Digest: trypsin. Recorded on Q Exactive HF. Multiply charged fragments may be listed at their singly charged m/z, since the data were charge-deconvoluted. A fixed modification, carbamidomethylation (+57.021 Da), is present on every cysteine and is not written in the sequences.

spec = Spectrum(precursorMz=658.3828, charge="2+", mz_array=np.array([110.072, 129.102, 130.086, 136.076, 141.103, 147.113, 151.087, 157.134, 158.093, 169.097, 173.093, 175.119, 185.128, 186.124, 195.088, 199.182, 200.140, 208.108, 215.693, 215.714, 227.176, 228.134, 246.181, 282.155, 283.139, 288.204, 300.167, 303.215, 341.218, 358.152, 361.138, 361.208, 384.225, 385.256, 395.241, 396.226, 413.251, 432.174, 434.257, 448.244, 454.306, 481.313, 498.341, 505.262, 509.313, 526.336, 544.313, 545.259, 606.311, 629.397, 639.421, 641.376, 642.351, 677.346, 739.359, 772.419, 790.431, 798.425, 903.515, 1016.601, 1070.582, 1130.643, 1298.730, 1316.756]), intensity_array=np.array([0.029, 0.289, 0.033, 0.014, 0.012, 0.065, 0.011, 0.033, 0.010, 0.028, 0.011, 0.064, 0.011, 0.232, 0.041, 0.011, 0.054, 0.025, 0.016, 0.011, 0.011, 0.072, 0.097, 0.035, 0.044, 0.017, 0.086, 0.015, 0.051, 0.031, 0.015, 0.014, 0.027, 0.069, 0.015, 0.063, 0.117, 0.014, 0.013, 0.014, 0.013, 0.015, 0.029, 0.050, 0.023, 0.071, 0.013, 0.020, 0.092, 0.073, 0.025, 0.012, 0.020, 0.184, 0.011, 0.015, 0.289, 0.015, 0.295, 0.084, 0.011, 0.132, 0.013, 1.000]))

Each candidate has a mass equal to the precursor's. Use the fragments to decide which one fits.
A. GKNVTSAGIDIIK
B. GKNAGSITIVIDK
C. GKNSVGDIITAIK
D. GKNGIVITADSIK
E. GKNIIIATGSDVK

The peptide is GKNIIIATGSDVK (E).

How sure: almost certain
Assignments:
| m/z | ion |
|---|---|
| 903.515 | y9 |
| 790.431 | y8 |
| 129.102 | y1-H2O |
| 186.124 | b2 |
| 677.346 | y7 |
| 1130.643 | y11 |
| 413.251 | b4 |
| 246.181 | y2 |
| 606.311 | y6 |
| 300.167 | b3 |
| 1016.601 | y10 |
| 228.134 | internal NI |
| 526.336 | b5 |
| 385.256 | a4 |
| 147.113 | y1 |
| 396.226 | b4-NH3 |
| 200.140 | internal NI-CO |
| 341.218 | internal NII |
| 505.262 | y5 |
| 283.139 | b3-NH3 |
| 282.155 | b3-H2O |
| 130.086 | y1-NH3 |
| 157.134 | internal IA-CO |
| 498.341 | a5 |
| 169.097 | b2-NH3 |
| 639.421 | b6 |
| 509.313 | b5-NH3 |
| 772.419 | y8-H2O |
| 395.241 | b4-H2O |
| 361.138 | internal TGSD |
| 361.208 | y3 |
| 448.244 | y4 |
| 454.306 | internal NIII |
| 173.093 | internal AT |
| 199.182 | internal II-CO |
| 185.128 | internal IA |
| 1070.582 | b11 |
| 227.176 | internal II |